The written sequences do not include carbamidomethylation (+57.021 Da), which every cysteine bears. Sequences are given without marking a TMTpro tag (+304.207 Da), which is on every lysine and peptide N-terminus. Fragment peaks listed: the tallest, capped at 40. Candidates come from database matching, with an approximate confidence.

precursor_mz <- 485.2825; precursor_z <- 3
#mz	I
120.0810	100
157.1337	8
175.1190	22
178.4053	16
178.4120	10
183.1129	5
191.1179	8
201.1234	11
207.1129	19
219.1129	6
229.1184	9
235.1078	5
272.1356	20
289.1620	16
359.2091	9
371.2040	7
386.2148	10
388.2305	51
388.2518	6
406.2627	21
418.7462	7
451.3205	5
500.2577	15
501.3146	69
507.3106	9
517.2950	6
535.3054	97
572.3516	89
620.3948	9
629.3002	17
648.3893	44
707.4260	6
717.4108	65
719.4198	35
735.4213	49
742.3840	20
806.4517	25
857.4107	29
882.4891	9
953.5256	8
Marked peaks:
- y1, 175.1190
- y2, 289.1620
- y3, 388.2305
- y4, 501.3146
- y5, 572.3516
- y6, 719.4198
- y7, 806.4517
- b1, 406.2627
- b2, 535.3054
- b3, 648.3893
- b4, 735.4213
- b5, 882.4891
- b6, 953.5256
- y2-NH3, 272.1356
- y3-NH3, 371.2040
- b2-H2O, 517.2950
- b4-H2O, 717.4108
- a2, 507.3106
- a3, 620.3948
- a4, 707.4260
- int LS-H2O, 183.1129
- int FA-CO, 191.1179
- int LS, 201.1234
- int SF-CO, 207.1129
- int FA, 219.1129
- int SF, 235.1078
- imm. F, 120.0810
Sequence: TELSFALVNR, 0.99
Modifications: only the fixed ones
Chemical formula: C59[13C]7H109N15[15N]2O19
Theoretical neutral mass: 1452.8261 Da
Cleavages seen: 9 of 9
Protein match: Bis(5'-adenosyl)-triphosphatase (FHIT, P49789)
Protein's organism: Homo sapiens
Observed mass: 1452.826 Da

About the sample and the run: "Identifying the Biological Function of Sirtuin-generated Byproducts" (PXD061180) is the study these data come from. This one is from Homo sapiens. Conditions of this sample: strain: HCT116; material: cell lysate; extract: soluble fraction after 48-58 °C heat gradient; multiplexed treatments: water control, O-acetyl-ADP-ribose, ADP-ribose, nicotinamide, NAD, AMP (1 mM each). Digestion: trypsin. Tandem mass spectra were obtained on Orbitrap Fusion Lumos by means of HCD fragmentation.